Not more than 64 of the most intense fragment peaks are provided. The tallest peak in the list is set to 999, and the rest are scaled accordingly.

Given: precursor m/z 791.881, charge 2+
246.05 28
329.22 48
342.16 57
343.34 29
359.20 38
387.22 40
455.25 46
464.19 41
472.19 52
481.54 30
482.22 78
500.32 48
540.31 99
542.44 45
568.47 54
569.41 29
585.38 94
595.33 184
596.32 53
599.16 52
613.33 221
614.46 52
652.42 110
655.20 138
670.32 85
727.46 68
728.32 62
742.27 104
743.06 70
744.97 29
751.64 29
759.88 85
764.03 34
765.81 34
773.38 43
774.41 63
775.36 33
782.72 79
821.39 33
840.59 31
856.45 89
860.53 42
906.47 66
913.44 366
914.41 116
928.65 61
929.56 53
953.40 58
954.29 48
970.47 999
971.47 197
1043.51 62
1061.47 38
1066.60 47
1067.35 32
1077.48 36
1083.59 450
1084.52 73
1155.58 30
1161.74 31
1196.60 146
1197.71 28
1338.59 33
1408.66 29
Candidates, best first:
- GTDILLGGNSDFM[+15.9949]AR | 99%
Modifications: oxidation on M13 | Theoretical neutral mass: 1581.7457 Da | Explained intensity: 72% | Backbone bonds with an ion: 9 of 14 | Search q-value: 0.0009 | Protein: Protein translocase subunit SecA (secA, A0A4Q0T680) | Residues: 523-537 | Measured neutral mass: 1581.747 Da | Order not shown by the fragments: G1-I4, F12-A14
Identified fragments:
540.31 → y4+
655.20 → y5+
742.27 → y6+
856.45 → y7+
913.44 → y8+
970.47 → y9+
1083.59 → y10+
542.44 → y10++
1196.60 → y11+
387.22 → b4+
500.32 → b5+
613.33 → b6+
670.32 → b7+
727.46 → b8+
928.65 → b10+
1043.51 → b11+
1408.66 → b14+
953.40 → y9-NH3+
482.22 → b5-H2O+
595.33 → b6-H2O+
652.42 → b7-H2O+
359.20 → a4+
585.38 → a6+
614.46 → b6+ M+1
914.41 → y8+ M+1
971.47 → y9+ M+1
1084.52 → y10+ M+1
1197.71 → y11+ M+1

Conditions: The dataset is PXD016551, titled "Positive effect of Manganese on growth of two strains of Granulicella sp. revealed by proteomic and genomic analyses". Source organism: Granulicella sp. Peptides were produced with trypsin as the protease. The fragmentation method was CID, and the measurements were made on LTQ Orbitrap Velos. MS2 resolution: low (0.5 m/z tolerance).